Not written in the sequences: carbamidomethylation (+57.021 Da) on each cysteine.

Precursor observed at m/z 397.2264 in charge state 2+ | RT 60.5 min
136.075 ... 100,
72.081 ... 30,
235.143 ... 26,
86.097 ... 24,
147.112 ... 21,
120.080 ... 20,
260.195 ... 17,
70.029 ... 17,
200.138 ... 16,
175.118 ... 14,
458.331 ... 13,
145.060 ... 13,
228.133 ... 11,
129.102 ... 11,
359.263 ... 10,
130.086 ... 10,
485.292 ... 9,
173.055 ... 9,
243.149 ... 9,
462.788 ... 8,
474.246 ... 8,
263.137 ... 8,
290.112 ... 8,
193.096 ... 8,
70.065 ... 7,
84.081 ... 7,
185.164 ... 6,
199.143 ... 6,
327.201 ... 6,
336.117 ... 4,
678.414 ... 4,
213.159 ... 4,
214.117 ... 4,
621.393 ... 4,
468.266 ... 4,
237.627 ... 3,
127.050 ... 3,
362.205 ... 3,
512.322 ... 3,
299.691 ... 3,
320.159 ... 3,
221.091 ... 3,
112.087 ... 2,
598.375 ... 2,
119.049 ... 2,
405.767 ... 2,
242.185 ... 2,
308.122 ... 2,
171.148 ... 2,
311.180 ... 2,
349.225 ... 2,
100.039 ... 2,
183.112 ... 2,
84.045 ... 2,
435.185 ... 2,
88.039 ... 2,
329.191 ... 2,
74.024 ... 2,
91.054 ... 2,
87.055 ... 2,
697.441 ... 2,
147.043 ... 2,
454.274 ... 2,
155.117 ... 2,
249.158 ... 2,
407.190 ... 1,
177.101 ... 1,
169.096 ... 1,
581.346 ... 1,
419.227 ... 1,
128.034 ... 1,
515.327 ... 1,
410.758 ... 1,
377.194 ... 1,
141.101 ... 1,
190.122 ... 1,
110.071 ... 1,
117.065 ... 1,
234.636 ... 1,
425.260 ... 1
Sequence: GDYVVLK
Estimated probability: 95%
Modifications: none; Intensity explained: 60%; Backbone bonds with an ion: 5 of 6; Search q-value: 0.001; Protein: tRNA (adenine(58)-N(1))-methyltransferase non-catalytic subunit TRM6 (TRMT6, A0A671U5F9); Protein positions: 16-22; Protein's organism: Sparus aurata; Observed mass: 792.438 Da; Cleavage: one end was not made by the enzyme; Stretches of unproven order: G1-D2
Peak annotations:
72.081,imm V
84.081,imm K-NH3
86.097,imm L/I
88.039,imm D
129.102,y1-H2O+
130.086,y1-NH3+
136.075,imm Y
145.060,a2+
147.112,y1+
171.148,internal VV-CO
173.055,b2+
185.164,internal VL-CO
199.143,internal VV
213.159,internal VL
235.143,internal YV-CO
242.185,y2-H2O+
260.195,y2+
263.137,internal YV
308.122,a3+
336.117,b3+
359.263,y3+
362.205,internal YVV
407.190,a4+
435.185,b4+
458.331,y4+
621.393,y5+

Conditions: The origin of the sample is Sparus aurata. Sample details: material: skin mucus; treatment: hypoxia. Cleavage enzyme: trypsin. Instrument = Q Exactive.